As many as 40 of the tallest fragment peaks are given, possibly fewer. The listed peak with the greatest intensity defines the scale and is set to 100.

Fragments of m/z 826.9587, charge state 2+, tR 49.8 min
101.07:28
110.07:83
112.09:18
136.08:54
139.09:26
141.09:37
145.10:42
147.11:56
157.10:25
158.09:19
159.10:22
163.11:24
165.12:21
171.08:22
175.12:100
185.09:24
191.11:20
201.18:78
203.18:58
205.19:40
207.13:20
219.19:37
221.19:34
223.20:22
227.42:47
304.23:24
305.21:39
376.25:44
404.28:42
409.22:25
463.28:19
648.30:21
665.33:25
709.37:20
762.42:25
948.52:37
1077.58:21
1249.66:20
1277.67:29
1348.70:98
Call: (itraq8)-ASLEGLLPYTER
Estimated confidence: 0.99
Calculated mass: 1651.9088 Da
Error: -3.6 ppm
Bonds covered: 7 of 11
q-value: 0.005
Observed mass: 1651.903 Da
Order not fixed by the main ion series: P8-E11
Identified fragments:
  112.09 imm. R-NH3
  136.08 imm. Y
  158.09 y1-NH3
  175.12 y1
  376.25 b1
  463.28 b2
  648.30 y5-NH3
  665.33 y5
  762.42 b5
  948.52 y8
  1077.58 y9
  1277.67 y11

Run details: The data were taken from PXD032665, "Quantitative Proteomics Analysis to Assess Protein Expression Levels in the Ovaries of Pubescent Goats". Taxonomy: Capra hircus. The protease here was trypsin. Acquired on Q Exactive HF.